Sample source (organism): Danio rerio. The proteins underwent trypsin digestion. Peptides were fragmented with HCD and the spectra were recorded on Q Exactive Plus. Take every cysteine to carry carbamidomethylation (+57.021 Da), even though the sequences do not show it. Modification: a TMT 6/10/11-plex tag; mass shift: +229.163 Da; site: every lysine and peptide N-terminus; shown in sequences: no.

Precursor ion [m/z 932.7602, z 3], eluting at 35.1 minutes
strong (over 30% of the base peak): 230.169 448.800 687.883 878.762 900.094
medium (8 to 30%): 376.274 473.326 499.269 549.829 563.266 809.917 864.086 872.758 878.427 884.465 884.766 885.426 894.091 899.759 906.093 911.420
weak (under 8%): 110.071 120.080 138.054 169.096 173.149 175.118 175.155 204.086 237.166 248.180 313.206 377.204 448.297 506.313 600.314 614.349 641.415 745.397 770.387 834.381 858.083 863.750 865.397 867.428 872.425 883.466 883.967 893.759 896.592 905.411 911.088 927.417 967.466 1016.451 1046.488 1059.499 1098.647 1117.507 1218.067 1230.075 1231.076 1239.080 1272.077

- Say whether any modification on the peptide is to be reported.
  Yes, record oxidation on M1 and phosphorylation on S6.

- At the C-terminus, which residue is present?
  K (lysine).

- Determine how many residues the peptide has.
  Its length is 17 residues.

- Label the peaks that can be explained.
  - 376.274: y1 +K
- 896.592: y3 +YK
- 448.800: y3++
- 506.313: y4++ +D
- 1098.647: y5 +S
- 549.829: y5++
- 614.349: y6++ +E
- 687.883: y7++ +F
- 745.397: y8++ +D
- 809.917: y9++ +E
- 867.428: y10++ +D
- 1016.451: y12++ +S(ph)M
- 377.204: b1 +M(ox)
- 563.266: b3 +AD
- 967.466: y12-H3PO4++
- 499.269: b3-CH4SO
- 600.314: b4-CH4SO
- 834.381: b6-H3PO4
- 900.094: p-H3PO4+++
- 911.420: p-CH4SO+++
- 120.080: imm(F)
- 230.169: tag ion

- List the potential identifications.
  M(ox)ADTTS(ph)MDEDFESDYKK
Chance of being right: 85%
Competing matches: M(ox)ADT(ph)TSMDEDFESDYKK - 10%; M(ox)ADTT(ph)SMDEDFESDYKK - 5%
The fragments leave the site open.

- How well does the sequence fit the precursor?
  The m/z should be 932.7582 in theory, so the error is +2.2 ppm.

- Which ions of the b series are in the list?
  b1 and b3.